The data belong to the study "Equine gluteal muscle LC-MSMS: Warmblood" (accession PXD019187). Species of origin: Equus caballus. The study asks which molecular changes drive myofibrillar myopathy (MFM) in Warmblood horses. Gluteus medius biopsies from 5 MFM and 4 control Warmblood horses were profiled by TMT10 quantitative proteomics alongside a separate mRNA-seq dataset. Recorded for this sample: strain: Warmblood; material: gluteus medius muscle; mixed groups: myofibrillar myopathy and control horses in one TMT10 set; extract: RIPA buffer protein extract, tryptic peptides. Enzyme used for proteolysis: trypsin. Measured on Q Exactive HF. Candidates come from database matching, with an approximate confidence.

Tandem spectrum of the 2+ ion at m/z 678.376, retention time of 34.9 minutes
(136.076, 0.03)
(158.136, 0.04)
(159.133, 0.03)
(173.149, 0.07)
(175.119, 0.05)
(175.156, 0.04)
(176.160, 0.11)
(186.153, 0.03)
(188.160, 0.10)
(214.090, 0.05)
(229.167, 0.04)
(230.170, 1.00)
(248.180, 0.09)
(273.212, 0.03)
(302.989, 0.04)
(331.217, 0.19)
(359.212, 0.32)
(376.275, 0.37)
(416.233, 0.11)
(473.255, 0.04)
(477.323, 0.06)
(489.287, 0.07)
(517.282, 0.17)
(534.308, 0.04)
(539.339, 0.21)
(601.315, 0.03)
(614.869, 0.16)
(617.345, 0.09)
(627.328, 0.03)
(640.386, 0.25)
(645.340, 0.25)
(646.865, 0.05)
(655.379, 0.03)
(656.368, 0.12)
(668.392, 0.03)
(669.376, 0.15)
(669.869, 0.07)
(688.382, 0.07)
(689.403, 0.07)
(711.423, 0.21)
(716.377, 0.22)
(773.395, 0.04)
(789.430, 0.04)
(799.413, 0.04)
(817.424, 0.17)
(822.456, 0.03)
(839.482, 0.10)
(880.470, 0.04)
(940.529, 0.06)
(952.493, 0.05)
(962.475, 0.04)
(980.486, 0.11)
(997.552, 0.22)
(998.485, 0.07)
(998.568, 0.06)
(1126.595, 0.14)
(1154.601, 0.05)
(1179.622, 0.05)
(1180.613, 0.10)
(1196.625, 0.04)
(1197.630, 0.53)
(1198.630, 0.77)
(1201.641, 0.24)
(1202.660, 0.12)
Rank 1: [+229.1629]-EGTQATYK[+229.1629]
Confidence: very strong, 99%
PTMs: a TMT 6/10/11-plex tag on the N-terminus and a TMT 6/10/11-plex tag on K8
Theoretical neutral mass: 1354.7498 Da
Explained intensity: 57%
Bond coverage: 7 of 7
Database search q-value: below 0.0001
Protein's organism: Equus caballus
Neutral mass: 1354.737 Da
Stretches of unproven order: none
Labelled peaks: 376.275 -> y1, 539.339 -> y2, 640.386 -> y3, 711.423 -> y4, 839.482 -> y5, 940.529 -> y6, 997.552 -> y7, 359.212 -> b1, 416.233 -> b2, 517.282 -> b3, 645.340 -> b4, 716.377 -> b5, 817.424 -> b6, 980.486 -> b7, 822.456 -> y5-NH3, 627.328 -> b4-H2O, 799.413 -> b6-H2O, 962.475 -> b7-H2O, 331.217 -> a1, 489.287 -> a3, 617.345 -> a4, 688.382 -> a5, 789.430 -> a6, 952.493 -> a7, 669.376 -> p-H2O 2+, 669.869 -> p-NH3 2+, 136.076 -> immonium Y, 230.170 -> whole tag